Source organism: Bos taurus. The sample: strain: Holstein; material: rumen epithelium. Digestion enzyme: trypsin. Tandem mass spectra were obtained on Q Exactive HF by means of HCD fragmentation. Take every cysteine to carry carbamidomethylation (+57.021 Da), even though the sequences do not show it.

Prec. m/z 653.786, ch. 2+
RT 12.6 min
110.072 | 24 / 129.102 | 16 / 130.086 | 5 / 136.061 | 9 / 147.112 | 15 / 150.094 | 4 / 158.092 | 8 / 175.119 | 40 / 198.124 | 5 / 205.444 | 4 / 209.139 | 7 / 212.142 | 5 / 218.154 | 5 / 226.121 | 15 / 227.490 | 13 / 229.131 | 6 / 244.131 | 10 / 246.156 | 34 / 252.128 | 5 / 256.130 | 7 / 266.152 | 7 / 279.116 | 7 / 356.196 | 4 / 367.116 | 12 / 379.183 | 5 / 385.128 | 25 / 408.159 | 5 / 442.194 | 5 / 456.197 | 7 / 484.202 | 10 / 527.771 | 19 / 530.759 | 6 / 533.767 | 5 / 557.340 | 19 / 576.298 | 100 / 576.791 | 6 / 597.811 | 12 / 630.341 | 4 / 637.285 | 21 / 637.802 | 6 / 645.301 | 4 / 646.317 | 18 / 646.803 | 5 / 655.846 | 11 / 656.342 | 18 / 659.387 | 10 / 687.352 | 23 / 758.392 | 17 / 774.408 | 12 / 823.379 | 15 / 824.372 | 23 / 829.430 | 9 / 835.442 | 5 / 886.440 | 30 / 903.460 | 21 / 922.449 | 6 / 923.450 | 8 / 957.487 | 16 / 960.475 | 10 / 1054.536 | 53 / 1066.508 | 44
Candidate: CSHVWGTTCAK
Conf.: almost certain
Formula: C54H83N17O17S2
Calculated mass: 1305.5594 Da
Share of listed intensity explained: 18%
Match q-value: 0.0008
Organism: Bos taurus
Ion assignments: y1 (147.112), y2 (218.154), y6 (637.285), y7 (823.379), y8 (922.449), b3 (385.128), b4 (484.202), y1-18 (129.102), y1-17 (130.086), b3-18 (367.116), b8-18^2 (456.197), imm H (110.072)